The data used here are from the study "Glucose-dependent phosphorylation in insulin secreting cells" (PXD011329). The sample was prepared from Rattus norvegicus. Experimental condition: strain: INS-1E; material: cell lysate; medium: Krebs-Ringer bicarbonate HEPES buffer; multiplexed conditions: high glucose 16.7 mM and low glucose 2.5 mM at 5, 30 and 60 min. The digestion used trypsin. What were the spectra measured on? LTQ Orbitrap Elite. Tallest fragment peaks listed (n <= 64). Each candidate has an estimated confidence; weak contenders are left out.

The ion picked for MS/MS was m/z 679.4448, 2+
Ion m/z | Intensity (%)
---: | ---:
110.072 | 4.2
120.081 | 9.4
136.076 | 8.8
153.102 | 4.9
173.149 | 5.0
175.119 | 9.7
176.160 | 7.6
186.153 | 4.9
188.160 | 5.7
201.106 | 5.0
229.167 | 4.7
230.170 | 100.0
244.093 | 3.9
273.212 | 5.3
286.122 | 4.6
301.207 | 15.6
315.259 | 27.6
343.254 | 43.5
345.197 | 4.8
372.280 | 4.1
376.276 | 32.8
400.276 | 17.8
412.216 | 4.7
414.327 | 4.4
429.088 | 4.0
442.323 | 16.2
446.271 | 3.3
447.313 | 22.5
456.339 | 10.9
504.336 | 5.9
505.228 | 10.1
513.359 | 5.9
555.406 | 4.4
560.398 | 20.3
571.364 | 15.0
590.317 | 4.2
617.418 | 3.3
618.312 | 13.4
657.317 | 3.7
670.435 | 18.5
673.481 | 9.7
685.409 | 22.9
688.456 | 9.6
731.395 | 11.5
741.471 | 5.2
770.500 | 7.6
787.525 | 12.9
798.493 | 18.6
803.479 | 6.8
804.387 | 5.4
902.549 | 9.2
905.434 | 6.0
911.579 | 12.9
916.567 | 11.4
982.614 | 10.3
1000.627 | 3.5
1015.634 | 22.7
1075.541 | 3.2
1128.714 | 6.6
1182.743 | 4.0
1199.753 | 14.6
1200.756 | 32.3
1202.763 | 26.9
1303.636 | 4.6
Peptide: [+229.1629]-LVENILAK[+229.1629]
Posterior probability: 95%
Modifications: a TMT 6/10/11-plex tag on the N-terminus and a TMT 6/10/11-plex tag on K8
Monoisotopic mass: 1356.8746 Da
Explained intensity: 56%
Cleavages seen: 7 of 7
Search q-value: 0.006
Neutral mass: 1356.875 Da
Residues whose order the peaks leave open: none
Peak identities: 230.170 -> whole tag; 244.093 -> internal EN; 315.259 -> a1; 343.254 -> b1; 376.276 -> y1; 414.327 -> a2; 442.323 -> b2; 447.313 -> y2; 560.398 -> y3; 571.364 -> b3; 670.435 -> p-18^2; 673.481 -> y4; 685.409 -> b4; 770.500 -> y5-17; 787.525 -> y5; 798.493 -> b5; 911.579 -> b6; 916.567 -> y6; 982.614 -> b7; 1015.634 -> y7